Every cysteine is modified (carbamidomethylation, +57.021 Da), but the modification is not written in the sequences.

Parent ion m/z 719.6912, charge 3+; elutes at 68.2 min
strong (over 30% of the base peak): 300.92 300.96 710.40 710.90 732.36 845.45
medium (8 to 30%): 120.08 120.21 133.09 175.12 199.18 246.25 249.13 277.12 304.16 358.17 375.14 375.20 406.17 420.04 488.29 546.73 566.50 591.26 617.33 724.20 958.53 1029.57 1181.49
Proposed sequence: FEELYDETTAILDEIAER
Assignment confidence: 99%
Matched intensity: 42%
Backbone bonds with an ion: 11 of 17
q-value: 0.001
Stretches of unproven order: F1-E2, L4-T9
Ion assignments:
m/z 120.08: imm(F)
m/z 175.12: y1
m/z 249.13: a2
m/z 277.12: b2
m/z 304.16: y2
m/z 375.20: y3
m/z 406.17: b3
m/z 488.29: y4
m/z 617.33: y5
m/z 732.36: y6
m/z 845.45: y7
m/z 958.53: y8
m/z 1029.57: y9

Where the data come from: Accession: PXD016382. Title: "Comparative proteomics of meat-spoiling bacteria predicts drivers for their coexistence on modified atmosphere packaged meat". enzyme=trypsin. Precursors were fragmented using HCD; instrument: Q Exactive HF-X.